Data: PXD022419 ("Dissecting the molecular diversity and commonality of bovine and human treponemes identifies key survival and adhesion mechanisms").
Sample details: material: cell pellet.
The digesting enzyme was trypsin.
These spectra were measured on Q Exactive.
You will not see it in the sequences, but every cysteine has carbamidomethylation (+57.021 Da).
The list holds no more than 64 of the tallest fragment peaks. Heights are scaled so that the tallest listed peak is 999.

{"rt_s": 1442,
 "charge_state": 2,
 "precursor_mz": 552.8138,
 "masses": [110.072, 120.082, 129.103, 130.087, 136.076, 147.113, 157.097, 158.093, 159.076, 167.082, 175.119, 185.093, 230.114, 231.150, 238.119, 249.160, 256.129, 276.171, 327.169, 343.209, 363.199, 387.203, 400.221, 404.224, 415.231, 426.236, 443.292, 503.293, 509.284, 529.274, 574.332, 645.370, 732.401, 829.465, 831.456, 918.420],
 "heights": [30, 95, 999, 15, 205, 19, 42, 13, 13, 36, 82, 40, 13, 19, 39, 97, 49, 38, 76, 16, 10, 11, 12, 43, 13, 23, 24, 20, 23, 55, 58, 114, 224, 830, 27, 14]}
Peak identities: y1 (175.119), y4 (404.224), y5 (503.293), y6 (574.332), y7 (645.370), y8 (732.401), y9^2 (415.231), b2 (276.171), y1-NH3 (158.093), y4-NH3 (387.203), internal PS-CO (157.097), internal SA (159.076), internal PS-H2O (167.082), internal PS (185.093), internal SAA (230.114), internal PSA-H2O (238.119), internal PSA (256.129), internal PSAA (327.169), internal PSAAV (426.236), imm. F (120.082)
Suggested sequence: FKPSAAVASAR
Posterior probability: 98%
Runners-up: none found
Error: +3.9 ppm
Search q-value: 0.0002
Observed mass: 1103.613 Da
Residues whose order the peaks leave open: F1-K2, A8-A10